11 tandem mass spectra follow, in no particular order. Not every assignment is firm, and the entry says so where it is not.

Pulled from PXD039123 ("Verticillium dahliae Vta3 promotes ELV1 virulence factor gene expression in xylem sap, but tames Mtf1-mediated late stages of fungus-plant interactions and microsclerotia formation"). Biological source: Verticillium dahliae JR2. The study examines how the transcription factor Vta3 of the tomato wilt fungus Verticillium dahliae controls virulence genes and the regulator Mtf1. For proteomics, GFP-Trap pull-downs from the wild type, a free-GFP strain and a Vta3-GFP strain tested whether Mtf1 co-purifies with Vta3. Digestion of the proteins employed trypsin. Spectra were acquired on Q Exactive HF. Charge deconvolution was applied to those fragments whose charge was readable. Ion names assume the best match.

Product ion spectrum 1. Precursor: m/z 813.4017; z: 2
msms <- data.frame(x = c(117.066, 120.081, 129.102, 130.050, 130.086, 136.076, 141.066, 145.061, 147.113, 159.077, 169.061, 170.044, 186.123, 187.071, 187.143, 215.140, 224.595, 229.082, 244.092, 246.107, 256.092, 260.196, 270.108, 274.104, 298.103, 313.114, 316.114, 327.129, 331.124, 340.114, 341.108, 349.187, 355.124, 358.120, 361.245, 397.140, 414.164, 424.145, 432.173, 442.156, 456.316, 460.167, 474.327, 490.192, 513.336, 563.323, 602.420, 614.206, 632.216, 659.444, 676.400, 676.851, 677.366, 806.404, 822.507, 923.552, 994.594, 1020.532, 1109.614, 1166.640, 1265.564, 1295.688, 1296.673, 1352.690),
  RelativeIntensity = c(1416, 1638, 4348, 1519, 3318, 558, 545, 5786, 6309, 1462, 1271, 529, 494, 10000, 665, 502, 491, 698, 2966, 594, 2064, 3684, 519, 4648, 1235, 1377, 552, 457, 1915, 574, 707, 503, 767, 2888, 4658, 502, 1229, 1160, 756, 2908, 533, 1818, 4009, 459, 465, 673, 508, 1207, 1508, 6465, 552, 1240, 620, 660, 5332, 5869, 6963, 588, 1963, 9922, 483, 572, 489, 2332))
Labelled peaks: 147.113 y1 +K; 260.196 y2 +L; 361.245 y3 +T; 474.327 y4 +L; 602.420 y5 +K; 659.444 y6 +G; 822.507 y7 +Y; 923.552 y8 +T; 994.594 y9 +A; 1109.614 y10 +D; 1166.640 y11 +G; 1295.688 y12 +E; 1352.690 y13 +G; 676.851 y13^2; 145.061 b2 +SG; 274.104 b3 +E; 331.124 b4 +G; 460.167 b5 +E; 632.216 b7 +GD; 1265.564 b13; 129.102 y1-H2O; 130.086 y1-NH3; 456.316 y4-H2O; 256.092 b3-H2O; 313.114 b4-H2O; 442.156 b5-H2O; 614.206 b7-H2O; 117.066 a2; 246.107 a3; 432.173 a5; 159.077 int(GE-CO); 169.061 int(GE-H2O); 186.123 int(GK); 187.071 int(GE); 187.143 int(LT-CO); 215.140 int(LT); 244.092 int(GEG); 298.103 int(EGE-H2O); 316.114 int(EGE); 349.187 int(YGK); 136.076 Y immonium
Call: SGEGEGDATYGKLTLK (prob. 99%)

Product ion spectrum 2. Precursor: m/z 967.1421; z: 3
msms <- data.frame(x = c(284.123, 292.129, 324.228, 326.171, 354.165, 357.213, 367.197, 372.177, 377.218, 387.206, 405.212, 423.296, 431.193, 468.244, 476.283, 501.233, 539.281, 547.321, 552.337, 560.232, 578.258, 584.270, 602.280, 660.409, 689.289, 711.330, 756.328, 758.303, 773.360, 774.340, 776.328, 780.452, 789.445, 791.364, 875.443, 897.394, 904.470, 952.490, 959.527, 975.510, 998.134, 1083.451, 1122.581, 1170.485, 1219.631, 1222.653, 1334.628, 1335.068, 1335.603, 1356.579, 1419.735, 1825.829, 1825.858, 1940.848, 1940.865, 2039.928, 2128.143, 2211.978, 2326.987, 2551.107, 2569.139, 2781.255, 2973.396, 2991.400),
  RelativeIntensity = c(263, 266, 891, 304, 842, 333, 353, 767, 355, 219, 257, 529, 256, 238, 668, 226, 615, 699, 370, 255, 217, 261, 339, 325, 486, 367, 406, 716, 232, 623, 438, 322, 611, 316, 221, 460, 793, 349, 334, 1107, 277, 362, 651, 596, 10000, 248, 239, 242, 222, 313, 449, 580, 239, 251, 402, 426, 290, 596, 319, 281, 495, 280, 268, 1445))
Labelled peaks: 476.283 y4; 547.321 y5 +A; 660.409 y6 +I; 789.445 y7 +E; 904.470 y8 +D; 975.510 y9 +A; 1122.581 y10 +F; 1219.631 y11 +P; 1419.735 y13 +SL; 292.129 b3 +GFS; 405.212 b4 +L; 791.364 b8; 387.206 b4-H2O; 773.360 b8-H2O; 774.340 b8-NH3; 377.218 a4; 284.123 int(APD); 431.193 int(PFAD); 560.232 int(PFADE)
Call: GFSLNNSAPDAYGGQSLPFADEIASLTR isolated at M+1 (prob. 90%)

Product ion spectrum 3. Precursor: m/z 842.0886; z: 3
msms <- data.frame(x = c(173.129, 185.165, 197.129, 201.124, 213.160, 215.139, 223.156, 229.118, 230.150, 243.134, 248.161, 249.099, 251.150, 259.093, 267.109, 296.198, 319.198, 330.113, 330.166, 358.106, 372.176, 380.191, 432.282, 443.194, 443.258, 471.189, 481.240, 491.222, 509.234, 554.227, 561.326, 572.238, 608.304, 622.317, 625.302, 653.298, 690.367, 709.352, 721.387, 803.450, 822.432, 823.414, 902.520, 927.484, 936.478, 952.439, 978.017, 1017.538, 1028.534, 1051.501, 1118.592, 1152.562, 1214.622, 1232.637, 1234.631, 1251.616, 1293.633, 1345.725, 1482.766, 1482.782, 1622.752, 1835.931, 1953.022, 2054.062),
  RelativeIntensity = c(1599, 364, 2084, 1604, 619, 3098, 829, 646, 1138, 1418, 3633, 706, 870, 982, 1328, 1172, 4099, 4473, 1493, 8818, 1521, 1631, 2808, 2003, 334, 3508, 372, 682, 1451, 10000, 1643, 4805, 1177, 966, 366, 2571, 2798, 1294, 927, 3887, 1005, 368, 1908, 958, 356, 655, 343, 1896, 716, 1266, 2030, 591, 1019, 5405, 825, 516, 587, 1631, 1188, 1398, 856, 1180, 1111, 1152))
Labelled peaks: 248.161 y2 +TK; 319.198 y3 +A; 432.282 y4 +I; 561.326 y5 +E; 690.367 y6 +E; 803.450 y7 +L; 902.520 y8 +V; 1017.538 y9 +D; 1118.592 y10 +T; 1232.637 y11 +N; 1345.725 y12 +I; 1482.782 y13 +H; 927.484 y16^2 +EIE; 1953.022 y17 +V; 2054.062 y18 +T; 358.106 b3 +C(+39.99)DV; 471.189 b4 +L; 572.238 b5 +T; 1622.752 b14; 230.150 y2-H2O; 1214.622 y11-H2O; 608.304 y11-NH3^2; 1835.931 y16-H2O; 554.227 b5-H2O; 653.298 b6-H2O; 330.113 a3; 443.194 a4; 173.129 int(TV-CO); 185.165 int(VL-CO); 197.129 int(LT-H2O); 201.124 int(TV); 213.160 int(VL); 215.139 int(LT); 223.156 int(HI-CO); 229.118 int(VE); 243.134 int(EI); 249.099 int(EH-H2O); 251.150 int(HI); 259.093 int(EE); 267.109 int(EH); 330.166 int(TVE); 372.176 int(EIE); 380.191 int(IEH); 509.234 int(EIEH)
Call: C(+39.99)DVLTVEIEHINTDVLEEIATK (prob. 70%)

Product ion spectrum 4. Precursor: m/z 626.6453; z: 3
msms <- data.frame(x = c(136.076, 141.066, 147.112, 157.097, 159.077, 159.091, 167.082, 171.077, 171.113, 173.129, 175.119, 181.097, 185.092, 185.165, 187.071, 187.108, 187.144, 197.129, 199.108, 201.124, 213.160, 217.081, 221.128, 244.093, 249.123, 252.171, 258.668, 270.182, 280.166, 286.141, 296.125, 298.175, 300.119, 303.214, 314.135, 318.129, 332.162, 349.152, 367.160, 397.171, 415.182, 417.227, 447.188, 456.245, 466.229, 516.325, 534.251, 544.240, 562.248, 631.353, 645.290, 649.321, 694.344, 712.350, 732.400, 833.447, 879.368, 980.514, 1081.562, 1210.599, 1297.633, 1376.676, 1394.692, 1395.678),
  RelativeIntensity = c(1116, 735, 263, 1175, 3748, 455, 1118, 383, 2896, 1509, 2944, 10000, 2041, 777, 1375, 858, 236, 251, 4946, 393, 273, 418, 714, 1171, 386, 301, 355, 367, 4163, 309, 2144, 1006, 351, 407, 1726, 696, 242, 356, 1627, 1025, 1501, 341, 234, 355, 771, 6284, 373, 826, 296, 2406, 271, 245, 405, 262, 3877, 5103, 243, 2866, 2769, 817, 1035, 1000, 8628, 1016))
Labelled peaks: 175.119 y1 +R; 303.214 y2 +K; 516.325 y5 +GGV; 258.668 y5^2; 631.353 y6 +D; 732.400 y7 +T; 833.447 y8 +T; 417.227 y8^2; 980.514 y9 +F; 1081.562 y10 +T; 1210.599 y11 +E; 1297.633 y12 +S; 649.321 y12^2; 1394.692 y13 +P; 187.071 b2 +DA; 1376.676 y13-H2O; 367.160 b4-H2O; 466.229 b5-H2O; 159.077 a2; 157.097 int(GV); 167.082 int(PS-H2O); 171.113 int(PT-CO); 173.129 int(TV-CO); 181.097 int(PT-H2O); 185.092 int(PS); 197.129 int(VP); 199.108 int(PT); 201.124 int(TV); 217.081 int(SE); 221.128 int(TF-CO); 249.123 int(TF); 280.166 int(PTV-H2O); 296.125 int(PSE-H2O); 298.175 int(PTV); 300.119 int(SET-H2O); 314.135 int(PSE); 318.129 int(SET); 415.182 int(PSET); 562.248 int(PSETF)
Call: DAPTVPSETFTTDGGVKR (prob. 99%)

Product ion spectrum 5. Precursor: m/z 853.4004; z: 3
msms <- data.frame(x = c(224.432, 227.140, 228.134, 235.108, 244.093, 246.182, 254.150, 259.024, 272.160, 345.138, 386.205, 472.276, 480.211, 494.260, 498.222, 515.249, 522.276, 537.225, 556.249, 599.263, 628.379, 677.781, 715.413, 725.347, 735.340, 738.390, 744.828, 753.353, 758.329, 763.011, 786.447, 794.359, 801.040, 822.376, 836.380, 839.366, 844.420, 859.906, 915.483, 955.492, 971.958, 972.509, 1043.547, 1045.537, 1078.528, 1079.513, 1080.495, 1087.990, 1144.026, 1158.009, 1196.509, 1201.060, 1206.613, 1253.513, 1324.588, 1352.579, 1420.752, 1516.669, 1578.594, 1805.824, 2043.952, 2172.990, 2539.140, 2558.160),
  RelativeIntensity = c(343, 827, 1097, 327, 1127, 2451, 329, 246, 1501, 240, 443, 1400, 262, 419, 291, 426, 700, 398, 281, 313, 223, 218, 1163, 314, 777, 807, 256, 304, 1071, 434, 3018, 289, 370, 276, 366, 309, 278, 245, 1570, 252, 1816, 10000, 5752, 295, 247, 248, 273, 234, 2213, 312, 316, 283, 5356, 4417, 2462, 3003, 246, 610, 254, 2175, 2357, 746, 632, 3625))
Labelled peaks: -
Call: none found

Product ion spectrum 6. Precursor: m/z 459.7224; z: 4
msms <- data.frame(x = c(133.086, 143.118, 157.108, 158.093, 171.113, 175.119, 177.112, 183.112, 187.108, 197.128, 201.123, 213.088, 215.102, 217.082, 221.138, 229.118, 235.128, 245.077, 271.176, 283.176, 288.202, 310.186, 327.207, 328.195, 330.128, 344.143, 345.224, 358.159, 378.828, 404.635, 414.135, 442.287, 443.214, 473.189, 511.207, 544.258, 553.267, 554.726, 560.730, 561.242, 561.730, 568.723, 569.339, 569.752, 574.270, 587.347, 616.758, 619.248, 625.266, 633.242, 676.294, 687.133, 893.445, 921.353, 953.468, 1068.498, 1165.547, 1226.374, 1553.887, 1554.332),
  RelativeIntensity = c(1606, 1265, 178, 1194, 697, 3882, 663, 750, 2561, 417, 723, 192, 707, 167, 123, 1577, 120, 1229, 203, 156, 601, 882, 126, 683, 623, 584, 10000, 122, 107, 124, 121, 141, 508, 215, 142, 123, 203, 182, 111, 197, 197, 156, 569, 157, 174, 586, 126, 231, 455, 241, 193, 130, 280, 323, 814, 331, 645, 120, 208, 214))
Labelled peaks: 175.119 y1 +R; 288.202 y2 +I; 345.224 y3 +G; 587.347 y5 +EL; 1068.498 y9; 1165.547 y10 +P; 229.118 b2 +ID; 443.214 b4 +VD; 921.353 b8; 157.108 y1-H2O; 158.093 y1-NH3; 271.176 y2-NH3; 328.195 y3-NH3; 569.339 y5-H2O; 574.270 y10-H2O^2; 201.123 a2; 143.118 int(LG-CO); 171.113 int(LG); 187.108 int(DV-CO); 197.128 int(VP); 215.102 int(DV); 217.082 int(DE-CO); 245.077 int(DE); 330.128 int(DVD); 344.143 int(VDE)
Call: IDVDEVPDLSQELGIR + a calcium ion in place of two protons (+37.947 Da) (site open) (prob. 90%)

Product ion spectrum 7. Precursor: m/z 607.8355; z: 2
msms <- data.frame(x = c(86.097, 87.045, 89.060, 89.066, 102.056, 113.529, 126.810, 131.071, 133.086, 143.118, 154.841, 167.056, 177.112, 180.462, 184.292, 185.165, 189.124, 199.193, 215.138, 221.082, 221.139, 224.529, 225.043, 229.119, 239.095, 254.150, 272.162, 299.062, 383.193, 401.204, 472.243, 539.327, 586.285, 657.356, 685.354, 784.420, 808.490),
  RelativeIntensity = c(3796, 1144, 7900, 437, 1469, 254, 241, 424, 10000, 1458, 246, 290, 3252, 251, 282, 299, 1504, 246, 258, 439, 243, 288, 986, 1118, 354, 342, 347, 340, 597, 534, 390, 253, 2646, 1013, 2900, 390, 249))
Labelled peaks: 189.124 y2 +VA; 272.162 b2 +(+57.02)-IT; 401.204 b3 +E; 472.243 b4 +A; 586.285 b6 +GG; 685.354 b7 +V; 784.420 b8 +V; 254.150 b2-H2O; 383.193 b3-H2O; 143.118 a1; 657.356 a7; 86.097 L/I immonium; 102.056 E immonium
Call: (+57.02)-ITEAGGVVELVA (prob. 70%)

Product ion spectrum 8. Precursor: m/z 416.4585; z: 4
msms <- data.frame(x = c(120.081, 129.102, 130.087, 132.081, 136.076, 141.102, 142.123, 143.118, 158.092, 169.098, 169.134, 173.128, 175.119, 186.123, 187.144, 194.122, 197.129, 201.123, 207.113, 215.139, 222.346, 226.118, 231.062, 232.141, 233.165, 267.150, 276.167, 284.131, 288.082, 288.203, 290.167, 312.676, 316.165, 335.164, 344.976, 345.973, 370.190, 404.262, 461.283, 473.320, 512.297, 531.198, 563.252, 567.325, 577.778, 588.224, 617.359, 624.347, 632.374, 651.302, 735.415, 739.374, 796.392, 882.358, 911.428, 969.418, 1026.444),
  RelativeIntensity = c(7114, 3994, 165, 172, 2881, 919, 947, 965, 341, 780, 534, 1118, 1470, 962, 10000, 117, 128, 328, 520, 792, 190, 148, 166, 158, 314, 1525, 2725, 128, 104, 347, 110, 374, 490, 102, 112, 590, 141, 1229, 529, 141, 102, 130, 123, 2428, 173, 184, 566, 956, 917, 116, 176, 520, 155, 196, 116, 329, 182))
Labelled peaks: -
Call: unknown

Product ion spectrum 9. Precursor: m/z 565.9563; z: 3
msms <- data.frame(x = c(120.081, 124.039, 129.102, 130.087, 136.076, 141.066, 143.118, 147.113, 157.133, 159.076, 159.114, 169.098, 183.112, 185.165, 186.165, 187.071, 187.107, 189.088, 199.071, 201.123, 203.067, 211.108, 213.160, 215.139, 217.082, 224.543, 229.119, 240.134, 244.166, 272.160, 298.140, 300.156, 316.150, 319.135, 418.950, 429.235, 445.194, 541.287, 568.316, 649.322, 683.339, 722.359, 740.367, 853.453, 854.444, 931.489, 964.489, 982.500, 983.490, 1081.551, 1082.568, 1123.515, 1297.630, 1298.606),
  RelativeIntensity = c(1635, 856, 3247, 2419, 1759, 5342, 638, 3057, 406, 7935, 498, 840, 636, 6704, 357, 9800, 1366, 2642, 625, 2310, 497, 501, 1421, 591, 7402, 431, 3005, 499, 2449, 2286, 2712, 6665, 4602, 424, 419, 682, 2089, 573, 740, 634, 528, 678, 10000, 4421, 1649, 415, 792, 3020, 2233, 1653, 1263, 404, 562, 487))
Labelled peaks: 147.113 y1 +K; 568.316 y5; 683.339 y6 +D; 740.367 y7 +G; 853.453 y8 +I; 982.500 y9 +E; 1081.551 y10 +V; 541.287 y10^2; 1297.630 y12 +SE; 649.322 y12^2; 187.071 b2 +GE; 300.156 b3 +L; 129.102 y1-H2O; 130.087 y1-NH3; 722.359 y7-H2O; 964.489 y9-H2O; 159.076 a2; 272.160 a3; 159.114 int(VS-CO); 169.098 int(VS-H2O); 185.165 int(LV-CO); 187.107 int(VS); 189.088 int(SE-CO); 199.071 int(SE-H2O); 201.123 int(EV-CO); 211.108 int(EV-H2O); 213.160 int(LV); 217.082 int(SE); 229.119 int(EV); 298.140 int(VSE-H2O); 316.150 int(VSE); 429.235 int(ELVS); 445.194 int(SEVE)
Call: GELVSEVEIGDH(+57.02)AGVK (prob. 70%)

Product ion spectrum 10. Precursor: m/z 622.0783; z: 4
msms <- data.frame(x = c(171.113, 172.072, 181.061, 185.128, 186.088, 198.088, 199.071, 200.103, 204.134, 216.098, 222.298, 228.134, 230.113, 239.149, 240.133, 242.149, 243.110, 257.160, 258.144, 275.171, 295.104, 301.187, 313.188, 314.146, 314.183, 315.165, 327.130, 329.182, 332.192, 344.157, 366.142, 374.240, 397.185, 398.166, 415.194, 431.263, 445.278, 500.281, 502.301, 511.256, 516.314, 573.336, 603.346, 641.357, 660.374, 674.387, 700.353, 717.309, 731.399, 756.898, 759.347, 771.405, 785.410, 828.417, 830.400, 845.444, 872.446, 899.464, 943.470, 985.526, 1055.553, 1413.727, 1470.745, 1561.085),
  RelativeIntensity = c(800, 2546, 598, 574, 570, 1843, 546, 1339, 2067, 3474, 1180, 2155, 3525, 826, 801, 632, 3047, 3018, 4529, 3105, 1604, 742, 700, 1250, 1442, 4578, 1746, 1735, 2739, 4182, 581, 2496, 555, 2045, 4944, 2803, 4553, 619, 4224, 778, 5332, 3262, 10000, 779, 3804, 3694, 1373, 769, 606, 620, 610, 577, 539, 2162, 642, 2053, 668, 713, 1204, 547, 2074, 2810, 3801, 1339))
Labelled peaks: 275.171 y2 +QK; 374.240 y3 +V; 445.278 y4 +A; 516.314 y5 +A; 603.346 y6 +S; 674.387 y7 +A; 845.444 y9 +GN; 216.098 b2 +TN; 344.157 b3 +Q; 415.194 b4 +A; 641.357 b6 +IL; 700.353 b13^2; 1470.745 b14 +A; 785.410 b15^2 +V; 257.160 y2-H2O; 258.144 y2-NH3; 329.182 y7-NH3^2; 771.405 y8-NH3; 828.417 y9-NH3; 899.464 y10-NH3; 198.088 b2-H2O; 199.071 b2-NH3; 327.130 b3-NH3; 397.185 b4-H2O; 398.166 b4-NH3; 511.256 b5-NH3; 171.113 int(IG); 172.072 int(GN); 185.128 int(AI); 186.088 int(NA); 200.103 int(QA); 228.134 int(VQ); 230.113 int(ASA); 242.149 int(AAV); 243.110 int(NQ); 313.188 int(QAI); 314.146 int(NQA)
Call: TNQAILIGHH(+57.02)GEAAVAGNASAAVQK (prob. 30%); TNQAILIGH(+57.02)HGEAAVAGNASAAVQK (prob. 30%); TNQAILIGHHGE(+57.02)AAVAGNASAAVQK (prob. 5%)

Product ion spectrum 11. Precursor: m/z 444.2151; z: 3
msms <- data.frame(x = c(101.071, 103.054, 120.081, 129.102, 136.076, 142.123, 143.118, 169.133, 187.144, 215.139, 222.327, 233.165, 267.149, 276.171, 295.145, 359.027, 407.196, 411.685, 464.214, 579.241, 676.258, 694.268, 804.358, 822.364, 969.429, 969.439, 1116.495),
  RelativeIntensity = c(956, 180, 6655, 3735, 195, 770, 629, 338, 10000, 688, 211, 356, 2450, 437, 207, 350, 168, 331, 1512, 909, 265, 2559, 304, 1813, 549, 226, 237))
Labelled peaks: 407.196 y3 +N(-17.03)YK; 464.214 y4 +G; 579.241 y5 +D; 694.268 y6 +D; 822.364 y7 +K; 411.685 y7^2; 969.429 y8 +F; 1116.495 y9 +F; 215.139 b2 +TI; 129.102 y1-H2O; 676.258 y6-H2O; 804.358 y7-H2O; 187.144 a2; 267.149 int(FF-CO); 276.171 int(FK); 295.145 int(FF); 120.081 F immonium; 136.076 Y immonium
Call: TIFFKDDGN(-17.03)YK (prob. 70%)